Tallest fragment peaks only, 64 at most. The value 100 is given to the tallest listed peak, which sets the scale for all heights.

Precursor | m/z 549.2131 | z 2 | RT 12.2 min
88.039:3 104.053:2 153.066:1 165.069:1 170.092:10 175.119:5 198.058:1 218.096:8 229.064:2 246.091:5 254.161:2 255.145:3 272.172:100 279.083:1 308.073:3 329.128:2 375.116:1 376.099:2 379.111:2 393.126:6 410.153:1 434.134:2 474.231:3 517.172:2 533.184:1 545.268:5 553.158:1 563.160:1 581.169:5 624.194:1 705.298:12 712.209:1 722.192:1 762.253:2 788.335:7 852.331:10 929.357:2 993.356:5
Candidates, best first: {"NMM[Oxidation]C[Carbamidomethyl]ASDPR": "99%"}
PTMs: oxidation on M3 and carbamidomethylation on C4 | Error: +1.5 ppm | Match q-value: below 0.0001 | Protein: Tubulin beta chain (P10878)
Peak assignments:
mz,ion
175.119,y1
272.172,y2
474.231,y4
545.268,y5
705.298,y6
852.331,y7
246.091,b2
393.126,b3
553.158,b4
624.194,b5
254.161,y2-H2O
255.145,y2-NH3
788.335,y7-CH4SO
229.064,b2-NH3
329.128,b3-CH4SO
375.116,b3-H2O
376.099,b3-NH3
762.253,b7-CH4SO
218.096,a2
279.083,internal MM[Oxidation]
308.073,internal M[Oxidation]C[Carbamidomethyl]
379.111,internal M[Oxidation]C[Carbamidomethyl]A
434.134,internal C[Carbamidomethyl]ASD
88.039,immonium D
104.053,immonium M

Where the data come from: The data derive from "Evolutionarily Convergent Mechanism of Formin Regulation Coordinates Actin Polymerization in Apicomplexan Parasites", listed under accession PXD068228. Species: Toxoplasma gondii ME49. Enzyme: trypsin. Acquired on Orbitrap Eclipse.